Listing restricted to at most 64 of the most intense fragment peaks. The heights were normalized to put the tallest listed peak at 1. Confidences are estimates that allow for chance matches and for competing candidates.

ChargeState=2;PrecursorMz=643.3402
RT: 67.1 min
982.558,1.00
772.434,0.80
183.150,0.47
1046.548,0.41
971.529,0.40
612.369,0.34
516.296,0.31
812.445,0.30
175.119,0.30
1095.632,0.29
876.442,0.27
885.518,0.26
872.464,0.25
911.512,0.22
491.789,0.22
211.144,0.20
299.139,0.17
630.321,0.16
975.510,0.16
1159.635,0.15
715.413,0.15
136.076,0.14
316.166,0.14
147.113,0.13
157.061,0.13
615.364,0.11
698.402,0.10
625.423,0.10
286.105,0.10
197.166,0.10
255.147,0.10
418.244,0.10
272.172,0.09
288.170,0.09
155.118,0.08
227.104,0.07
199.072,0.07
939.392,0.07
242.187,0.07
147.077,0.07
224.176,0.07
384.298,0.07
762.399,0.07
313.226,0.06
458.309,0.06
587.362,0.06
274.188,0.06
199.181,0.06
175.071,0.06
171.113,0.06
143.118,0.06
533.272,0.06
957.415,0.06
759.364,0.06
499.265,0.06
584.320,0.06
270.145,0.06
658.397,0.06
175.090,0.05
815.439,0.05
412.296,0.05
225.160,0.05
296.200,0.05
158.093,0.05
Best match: SSEPLGGAELAVR
Reliability: 99%
Next best: none found
Theoretical neutral mass: 1284.6674 Da
Precursor error: -1.2 ppm
Precursor neutral mass: 1284.666 Da
Interpreted peaks: {"772.434": "y8", "175.119": "y1", "885.518": "y9", "491.789": "y10^2", "715.413": "y7", "157.061": "b2-H2O", "286.105": "b3-H2O", "147.077": "a2", "458.309": "y4", "274.188": "y2", "175.071": "b2", "158.093": "y1-NH3"}

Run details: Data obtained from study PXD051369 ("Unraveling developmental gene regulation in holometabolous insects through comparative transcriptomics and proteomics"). The biological material was derived from Bombyx mori. The sample: material: whole animal; time: pupa, day 3 post-pupation; stage: pupa. The protein sample was treated with trypsin for digestion. Fragment spectra were generated by HCD and measured on Orbitrap Exploris 480.